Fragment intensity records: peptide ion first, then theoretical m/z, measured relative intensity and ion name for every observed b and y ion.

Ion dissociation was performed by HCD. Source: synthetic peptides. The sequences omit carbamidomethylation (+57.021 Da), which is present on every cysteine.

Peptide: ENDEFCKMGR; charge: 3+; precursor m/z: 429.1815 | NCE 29
363.181; 100 [y3] | 326.157; 76 [y5(2+)] | 399.691; 71 [y6(2+)] | 521.726; 58 [y8(2+)] | 232.140; 56 [y2] | 491.276; 54 [y4] | 651.307; 37 [y5] | 175.119; 28 [y1] | 798.375; 18 [y6] | 464.212; 16 [y7(2+)] |
246.142; 14 [y4(2+)] | 578.747; 12 [y9(2+)] | 359.120; 2 [b3]

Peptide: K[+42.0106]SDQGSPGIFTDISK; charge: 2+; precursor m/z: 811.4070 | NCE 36
977.530; 100 [y9] | 710.372; 62 [y6] | 258.145; 55 [b2] | 234.145; 54 [y2] | 373.172; 44 [b3] | 563.304; 41 [y5] | 462.256; 28 [y4] | 347.229; 25 [y3] | 1121.584; 25 [y11] | 147.113; 14 [y1] |
880.477; 13 [y8] | 1064.562; 12 [y10] | 501.230; 8 [b4] | 823.456; 6 [y7] | 1364.669; 6 [y13] | 558.252; 5 [b5] | 645.284; 5 [b6] | 1451.701; 4 [y14] | 489.269; 2 [y9(2+)] | 530.259; 2 [b10(2+)] |
742.337; 2 [b7] | 799.358; 2 [b8] | 912.442; 2 [b9] | 638.296; 1 [b12(2+)] | 1249.642; 1 [y12]

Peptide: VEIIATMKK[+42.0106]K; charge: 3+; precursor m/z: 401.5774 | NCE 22
487.807; 100 [y8(2+)] | 552.328; 69 [y9(2+)] | 431.265; 27 [y7(2+)] | 229.118; 26 [b2] | 748.439; 26 [y6] | 374.723; 10 [y6(2+)] | 677.401; 9 [y5] | 861.523; 8 [y7] | 576.354; 4 [y4] | 339.204; 2 [y5(2+)] |
342.202; 2 [b3] | 445.313; 2 [y3] | 147.113; 1 [y1]

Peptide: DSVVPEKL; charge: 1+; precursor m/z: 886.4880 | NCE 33
486.292; 100 [y4] | 260.197; 47 [y2] | 302.135; 23 [b3] | 389.239; 9 [y3] | 585.361; 8 [y5] | 401.203; 6 [b4] | 203.066; 4 [b2] | 498.256; 2 [b5] | 771.461; 2 [y7] | 627.298; 1 [b6] |
755.393; 1 [b7]

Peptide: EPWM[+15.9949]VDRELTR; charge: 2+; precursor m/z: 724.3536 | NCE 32
659.832; 100 [y10(2+)] | 175.119; 59 [y1] | 674.394; 49 [y5] | 337.701; 28 [y5(2+)] | 389.251; 26 [y3] | 518.293; 15 [y4] | 276.167; 10 [y2] | 611.306; 10 [y9(2+)] | 444.749; 8 [y7(2+)] | 227.103; 5 [b2] |
1059.456; 5 [b8] | 1273.588; 5 [b10] | 774.313; 3 [b6] | 888.490; 3 [y7]

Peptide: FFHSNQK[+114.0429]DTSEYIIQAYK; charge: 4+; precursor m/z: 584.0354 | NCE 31
622.356; 100 [y5] | 509.272; 48 [y4] | 381.213; 30 [y3] | 735.440; 25 [y6] | 718.315; 24 [b11(2+)] | 799.847; 23 [b12(2+)] | 147.113; 22 [y1] | 310.176; 16 [y2] | 761.337; 14 [b6] | 898.503; 13 [y7] |
432.203; 10 [b3] | 311.682; 9 [y5(2+)] | 610.278; 8 [b9(2+)] | 856.389; 6 [b13(2+)] | 295.144; 4 [b2] | 368.224; 4 [y6(2+)] | 519.235; 4 [b4] | 633.278; 4 [b5] | 653.794; 4 [b10(2+)] | 1003.474; 4 [b7] |
1118.501; 4 [b8] | 675.322; 3 [b16(3+)]